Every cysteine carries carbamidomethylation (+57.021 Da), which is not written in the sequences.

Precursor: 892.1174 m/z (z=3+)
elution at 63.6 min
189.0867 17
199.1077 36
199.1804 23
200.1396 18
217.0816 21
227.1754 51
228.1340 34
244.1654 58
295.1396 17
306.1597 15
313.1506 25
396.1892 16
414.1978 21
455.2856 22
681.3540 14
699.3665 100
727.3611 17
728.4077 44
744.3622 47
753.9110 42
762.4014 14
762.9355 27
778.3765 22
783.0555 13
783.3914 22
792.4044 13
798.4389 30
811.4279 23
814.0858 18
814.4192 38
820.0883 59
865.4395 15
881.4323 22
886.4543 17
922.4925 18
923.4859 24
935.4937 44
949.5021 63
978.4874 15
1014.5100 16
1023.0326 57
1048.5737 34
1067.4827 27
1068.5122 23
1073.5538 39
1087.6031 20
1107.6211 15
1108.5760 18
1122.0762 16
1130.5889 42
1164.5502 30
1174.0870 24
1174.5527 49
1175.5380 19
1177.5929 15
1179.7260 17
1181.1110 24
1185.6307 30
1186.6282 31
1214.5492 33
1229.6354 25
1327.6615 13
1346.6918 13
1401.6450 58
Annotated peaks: y2 +PK 244.1654 | y7 699.3665 | y8 +V 798.4389 | y9 +H 935.4937 | y10 +L 1048.5737 | y11 +H 1185.6307 | y14++ +AHL 753.9110 | y15++ +D 811.4279 | y17++ +LY 949.5021 | y18++ +F 1023.0326 | y19++ +T 1073.5538 | y20++ +N 1130.5889 | y21++ +T 1181.1110 | y22++ +P 1229.6354 | y22+++ 820.0883 | b2 +TD 217.0816 | y5-H2O++ 228.1340 | y7-H2O 681.3540 | y18-NH3++ 1014.5100 | y20-NH3++ 1122.0762 | a2 189.0867 | prec-NH3+++ 886.4543 | internal PT 199.1077 | internal PTN-H2O 295.1396 | internal PTN 313.1506 | internal PTNT 414.1978 | y11 M+1 1186.6282
Putative IDs:
1. TDPTNTFLYDAHLHLHVPEGATPK - firm
Modifications: none | Monoisotopic mass: 2673.3187 Da | Bonds covered: 14 of 23 | Residues whose order the peaks leave open: T1-D2, L8-Y9, A11-L13, P18-T22, P23-K24
Likely co-fragmented peptide: LLVEIFADHPGQSGGGGK, 2+, precursor 891.46. Ions: b2 227.1754 | b4 455.2856 | y9 744.3622 | y12 1067.4827 | y13 1214.5492

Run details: The sample analysed here came from Nasonia vitripennis. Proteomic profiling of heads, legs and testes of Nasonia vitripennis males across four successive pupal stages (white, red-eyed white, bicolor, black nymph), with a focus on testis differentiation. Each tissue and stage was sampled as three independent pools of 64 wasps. Proteolysis was carried out with trypsin. The instrument was Q Exactive HF.